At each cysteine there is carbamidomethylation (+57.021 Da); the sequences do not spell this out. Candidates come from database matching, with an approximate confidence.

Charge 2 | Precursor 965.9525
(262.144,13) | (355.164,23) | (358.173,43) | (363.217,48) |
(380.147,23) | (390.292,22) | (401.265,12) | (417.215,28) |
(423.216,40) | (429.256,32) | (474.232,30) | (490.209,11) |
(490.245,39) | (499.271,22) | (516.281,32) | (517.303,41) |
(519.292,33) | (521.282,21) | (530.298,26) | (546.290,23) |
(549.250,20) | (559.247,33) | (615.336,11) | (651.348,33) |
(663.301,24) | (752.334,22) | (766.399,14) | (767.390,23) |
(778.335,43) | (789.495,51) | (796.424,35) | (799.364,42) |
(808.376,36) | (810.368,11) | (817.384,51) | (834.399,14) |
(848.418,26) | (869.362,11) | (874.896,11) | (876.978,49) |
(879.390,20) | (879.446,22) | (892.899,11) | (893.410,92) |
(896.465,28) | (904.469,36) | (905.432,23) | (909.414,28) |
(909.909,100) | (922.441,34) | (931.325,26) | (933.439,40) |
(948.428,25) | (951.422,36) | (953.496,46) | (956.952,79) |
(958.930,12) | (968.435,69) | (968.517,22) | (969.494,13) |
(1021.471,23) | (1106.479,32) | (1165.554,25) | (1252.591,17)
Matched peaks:
  262.144 y2 +DK
  490.245 y4 +EV
  1021.471 y10
  1165.554 y12 +SG
  808.376 y16(2+)
  909.414 y18(2+) +AM
  429.256 b4
  516.281 b5 +S
  892.899 b18(2+)
  799.364 y16-H2O(2+)
  1252.591 b13-NH3
  956.952 p-H2O(2+)
Ranking:
1. IAMLSYSSGSSGKGDEVDK: 0.99
Elemental formula: C80H131N21O32S; Calculated monoisotopic mass: 1929.8990 Da; Precursor error: -4.4 ppm; Matched intensity: 19%; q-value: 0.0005; Observed mass: 1929.890 Da

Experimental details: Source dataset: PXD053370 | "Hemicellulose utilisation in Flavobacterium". Species: Flavobacterium sp. F52. Cultures harvested at mid-late growth, lysed by boiling in LDS buffer, single SDS-PAGE gel band excised, reduced/alkylated, trypsin digested; nanoLC-ESI-MS/MS on Orbitrap Fusion, 60 min gradient, 25 cm column; MaxQuant LFQ. Sample conditions: strain: DSM2064 (UW101); material: whole cells; medium: minimal A medium with xyloglucan. Proteins were digested with trypsin. The instrument used was Orbitrap Fusion.